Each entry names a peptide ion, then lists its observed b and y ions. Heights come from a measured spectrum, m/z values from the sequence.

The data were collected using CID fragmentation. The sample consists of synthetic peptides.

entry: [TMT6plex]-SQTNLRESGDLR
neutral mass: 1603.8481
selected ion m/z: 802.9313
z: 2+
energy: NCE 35
No.	M/Z	rel_int	Annotation
1	288.2030	50	y2
2	547.2834	5	y5
3	644.8339	1	y11++
4	659.3334	12	b10++
5	660.3514	3	b4
6	676.3260	2	y6
7	715.8755	6	b11++
8	773.4355	41	b5
9	929.5366	2	b6
10	1058.5792	6	b7
11	1059.5542	3	y9
12	1160.6018	1	y10
13	1317.6597	100	b10
14	1430.7437	3	b11

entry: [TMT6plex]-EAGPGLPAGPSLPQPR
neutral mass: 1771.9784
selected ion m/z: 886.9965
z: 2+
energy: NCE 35
No.	M/Z	rel_int	Annotation
1	272.1717	2	y2
2	359.2128	14	b1
3	430.2499	13	b2
4	487.2714	16	b3
5	497.2831	14	y4
6	584.3242	2	b4
7	610.3671	4	y5
8	641.3456	22	b5
9	643.8644	1	y13++
10	697.3992	1	y6
11	754.4297	64	b6
12	794.4519	8	y7
13	851.4734	15	y8
14	922.5105	13	y9
15	979.5410	7	b9
16	1019.5632	100	y10
17	1132.6473	5	y11
18	1163.6259	4	b11
19	1189.6688	4	y12
20	1276.7098	13	b12
21	1286.7216	22	y13
22	1343.7430	20	y14
23	1414.7802	19	y15
24	1501.8212	5	b14
25	1598.8740	1	b15

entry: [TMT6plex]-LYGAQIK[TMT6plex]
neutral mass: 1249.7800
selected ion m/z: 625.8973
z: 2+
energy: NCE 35
No.	M/Z	rel_int	Annotation
1	343.2543	55	b1
2	344.7314	6	y4++
3	376.2757	59	y1
4	454.7738	2	y6++
5	489.3598	26	y2
6	506.3176	42	b2
7	563.3391	21	b3
8	634.3762	12	b4
9	688.4555	12	y4
10	745.4769	66	y5
11	762.4348	40	b5
12	875.5188	35	b6
13	908.5403	100	y6

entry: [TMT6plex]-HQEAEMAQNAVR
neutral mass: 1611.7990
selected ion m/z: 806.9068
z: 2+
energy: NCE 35
No.	M/Z	rel_int	Annotation
1	274.1874	3	y2
2	345.2245	8	y3
3	367.2291	17	b1
4	395.2054	1	y7++
5	459.2674	10	y4
6	478.2289	8	b6++
7	495.2877	13	b2
8	513.7474	7	b7++
9	559.7666	7	y10++
10	577.7767	12	b8++
11	587.3260	16	y5
12	623.7959	2	y11++
13	624.3303	30	b3
14	634.7982	15	b9++
15	658.3631	17	y6
16	670.3168	24	b10++
17	695.3674	15	b4
18	789.4036	100	y7
19	824.4100	27	b5
20	918.4462	15	y8
21	955.4505	9	b6
22	989.4833	41	y9
23	1026.4875	14	b7
24	1118.5259	36	y10
25	1154.5461	11	b8
26	1246.5845	44	y11
27	1268.5891	3	b9
28	1339.6262	7	b10
29	1438.6946	8	b11

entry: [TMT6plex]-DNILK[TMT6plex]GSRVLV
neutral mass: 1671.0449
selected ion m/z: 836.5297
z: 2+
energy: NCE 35
No.	M/Z	rel_int	Annotation
1	345.1971	10	b1
2	459.2401	5	b2
3	486.3398	2	y4
4	494.3293	1	y7++
5	521.8367	3	b5++
6	550.8713	3	y8++
7	572.3242	6	b3
8	573.3719	4	y5
9	593.8635	2	b7++
10	607.4133	2	y9++
11	630.3933	12	y6
12	664.4348	100	y10++
13	671.9140	26	b8++
14	685.4082	5	b4
15	721.4482	19	b9++
16	777.9902	56	b10++
17	987.6512	9	y7
18	1042.6661	8	b5
19	1099.6876	3	b6
20	1100.7354	12	y8
21	1186.7196	2	b7
22	1213.8193	4	y9
23	1327.8623	11	y10

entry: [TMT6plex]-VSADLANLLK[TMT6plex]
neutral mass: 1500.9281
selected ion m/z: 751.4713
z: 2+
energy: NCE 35
No.	M/Z	rel_int	Annotation
1	329.2386	11	b1
2	376.2757	28	y1
3	416.2707	10	b2
4	487.3078	8	b3
5	489.3598	17	y2
6	543.8397	1	y8++
7	602.3347	100	b4
8	715.4188	17	b5
9	716.4868	19	y4
10	786.4559	13	b6
11	787.5239	21	y5
12	900.4988	86	b7
13	1013.5829	18	b8
14	1015.6349	14	y7
15	1086.6720	9	y8
16	1126.6670	20	b9
17	1173.7041	21	y9

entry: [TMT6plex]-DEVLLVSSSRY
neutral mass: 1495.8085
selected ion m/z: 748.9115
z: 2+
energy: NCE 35
No.	M/Z	rel_int	Annotation
1	338.1823	3	y2
2	345.1971	33	b1
3	425.2143	4	y3
4	474.2397	58	b2
5	512.2463	7	y4
6	573.3082	41	b3
7	576.8166	2	y10++
8	599.2784	40	y5
9	658.3746	88	b10++
10	686.3922	72	b4
11	698.3468	40	y6
12	799.4763	100	b5
13	811.4308	36	y7
14	898.5447	72	b6
15	924.5149	55	y8
16	985.5767	20	b7
17	1023.5833	62	y9
18	1072.6088	3	b8
19	1152.6259	47	y10
20	1159.6407	4	b9